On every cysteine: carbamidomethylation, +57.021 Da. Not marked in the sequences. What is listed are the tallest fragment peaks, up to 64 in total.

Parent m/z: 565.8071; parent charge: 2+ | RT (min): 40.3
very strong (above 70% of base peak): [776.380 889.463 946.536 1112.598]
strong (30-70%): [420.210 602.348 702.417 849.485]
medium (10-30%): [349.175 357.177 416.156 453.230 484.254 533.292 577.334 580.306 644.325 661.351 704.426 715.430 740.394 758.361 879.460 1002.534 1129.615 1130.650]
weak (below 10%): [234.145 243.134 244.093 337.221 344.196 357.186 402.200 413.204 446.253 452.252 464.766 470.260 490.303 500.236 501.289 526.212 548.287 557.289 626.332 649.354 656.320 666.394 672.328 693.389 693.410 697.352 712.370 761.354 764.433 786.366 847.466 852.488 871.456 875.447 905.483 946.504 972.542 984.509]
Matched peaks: 234.145 -> y2, 244.093 -> DQ internal, 337.221 -> b3-H2O, 349.175 -> y3, 357.177 -> IDQ internal, 402.200 -> y4-H2O, 420.210 -> y4, 452.252 -> b4-H2O, 453.230 -> b4-NH3, 470.260 -> b4, 533.292 -> y5, 557.289 -> precursor-NH3++, 580.306 -> b5-H2O, 644.325 -> y6-NH3, 661.351 -> y6, 693.389 -> b6-H2O, 758.361 -> y7-H2O, 764.433 -> b7-H2O, 776.380 -> y7, 871.456 -> y8-H2O, 879.460 -> b8-H2O, 889.463 -> y8, 984.509 -> b9, 1002.534 -> y9
First choice: QLIDQIADSK, 0.99
Mods: none
Theoretical neutral mass: 1129.5979 Da
Error: +1.5 ppm
Cleavages seen: 9 of 9
Neutral mass: 1129.600 Da
Stretches of unproven order: none

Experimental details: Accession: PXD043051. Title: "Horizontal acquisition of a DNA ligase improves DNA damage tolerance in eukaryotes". The sample originates from Adineta vaga. Digestion was done with trypsin. Spectra were acquired on timsTOF Pro.